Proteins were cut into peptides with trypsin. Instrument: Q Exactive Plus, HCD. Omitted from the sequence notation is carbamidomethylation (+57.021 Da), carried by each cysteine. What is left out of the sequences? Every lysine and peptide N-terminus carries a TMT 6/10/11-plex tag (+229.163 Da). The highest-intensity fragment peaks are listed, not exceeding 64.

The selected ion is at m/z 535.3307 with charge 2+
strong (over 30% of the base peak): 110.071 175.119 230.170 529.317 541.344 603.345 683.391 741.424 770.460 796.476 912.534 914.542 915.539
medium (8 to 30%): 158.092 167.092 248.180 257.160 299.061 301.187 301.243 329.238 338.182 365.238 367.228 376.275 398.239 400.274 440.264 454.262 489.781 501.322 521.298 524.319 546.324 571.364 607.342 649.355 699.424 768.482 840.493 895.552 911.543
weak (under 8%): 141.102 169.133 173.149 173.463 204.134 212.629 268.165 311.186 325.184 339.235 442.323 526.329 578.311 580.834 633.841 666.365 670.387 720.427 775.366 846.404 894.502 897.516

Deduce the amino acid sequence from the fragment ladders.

The precursor has m/z 535.3307 and charge 2+, which gives a neutral mass of 1068.647 Da.

Start at 19.018 (water plus a proton) and follow the y series from the C-terminus:
y1 175.119: +156.101 = R
y ion 541.344: +366.225 = unidentified residues
y ion 670.387: +129.043 = E
y ion 741.424: +71.037 = A
What is left from the last y ion to MH+: 328.23 = V with the terminal +229.16

Starting from a proton (1.007), the b series reads from the N-terminus:
b1 329.238: +328.231 = V with the terminal +229.16
b2 400.274: +71.036 = A
b3 529.317: +129.043 = E
b5 683.391: +154.074 = a gap that could be G + P
b6 796.476: +113.085 = L/I
Remaining mass between the last b ion and MH+ - H2O: 255.17 = a gap that could be R + V

Joining the ladders at b 796.476 and y 175.119: 99.07 = V

These steps get as far as VAE{154.074}LVR, leaving the gaps open. I and L are not distinguished.

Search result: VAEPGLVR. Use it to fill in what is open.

The gap of 154.074 is PG, calculated 154.074.
Total: 1068.649 Da calculated, 1068.647 Da from the precursor.

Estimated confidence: 99%
Fragment ions: 158.092 [y1-NH3] | 175.119 [y1] | 230.170 [intact tag] | 257.160 [y2-NH3] | 268.165 [internal PGL] | 301.243 [a1] | 329.238 [b1] | 400.274 [b2] | 501.322 [a3] | 524.319 [y5-NH3] | 526.329 [prec-H2O^2] | 529.317 [b3] | 541.344 [y5] | 670.387 [y6] | 683.391 [b5] | 741.424 [y7] | 768.482 [a6] | 796.476 [b6]